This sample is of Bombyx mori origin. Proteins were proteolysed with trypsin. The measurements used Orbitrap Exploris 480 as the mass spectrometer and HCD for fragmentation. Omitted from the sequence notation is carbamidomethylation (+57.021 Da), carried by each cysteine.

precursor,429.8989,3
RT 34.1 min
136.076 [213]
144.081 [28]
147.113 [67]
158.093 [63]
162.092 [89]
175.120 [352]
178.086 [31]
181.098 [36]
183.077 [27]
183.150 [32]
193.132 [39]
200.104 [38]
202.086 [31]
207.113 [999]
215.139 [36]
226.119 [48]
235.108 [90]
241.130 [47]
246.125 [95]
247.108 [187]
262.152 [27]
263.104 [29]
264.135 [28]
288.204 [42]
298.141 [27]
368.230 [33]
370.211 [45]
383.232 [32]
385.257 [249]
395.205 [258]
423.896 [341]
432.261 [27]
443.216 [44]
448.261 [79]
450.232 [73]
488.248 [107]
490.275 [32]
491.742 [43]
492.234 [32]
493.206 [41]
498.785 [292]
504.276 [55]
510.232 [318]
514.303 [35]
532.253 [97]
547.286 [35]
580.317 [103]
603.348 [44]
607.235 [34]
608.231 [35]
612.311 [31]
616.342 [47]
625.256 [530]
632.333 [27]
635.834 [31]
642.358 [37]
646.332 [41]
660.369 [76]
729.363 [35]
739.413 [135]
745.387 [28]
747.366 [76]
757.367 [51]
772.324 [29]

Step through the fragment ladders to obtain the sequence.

The precursor appears at m/z 429.8989 with charge 3+; its neutral mass is 1286.675 Da.

Stepping through the y ions from the C-terminus, beginning from water plus a proton (19.018):
y1 175.120: +156.102 = R
y2 288.204: +113.084 = L/I
y3 385.257: +97.053 = P
y4 514.303: +129.046 = E
y5 642.358: +128.055 = Q
y6 739.413: +97.055 = P
The gap from the last y ion to the whole peptide (MH+) is 548.27, which corresponds to a gap of unknown composition

The steps fix <548.27>PQEPLR, where a mass stands for residues that they leave open. I and L are not distinguished.

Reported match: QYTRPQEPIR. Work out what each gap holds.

QYTR accounts for the 548.27 gap (calc. 548.271).
Peptide mass: 1286.673 Da (calculated).

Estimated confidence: confident, 99%
What each peak is: 136.076 Y immonium; 158.093 y1-NH3; 175.120 y1; 193.132 y3^2; 264.135 a2; 288.204 y2; 368.230 y3-NH3; 370.211 y6^2; 385.257 y3; 423.896 prec-H2O^3; 443.216 b7-H2O^2; 448.261 y7^2; 490.275 y8-NH3^2; 491.742 b8-H2O^2; 492.234 b8-NH3^2; 498.785 y8^2; 514.303 y4; 532.253 b4-NH3; 580.317 y9^2; 642.358 y5; 646.332 b5; 739.413 y6; 757.367 b6-NH3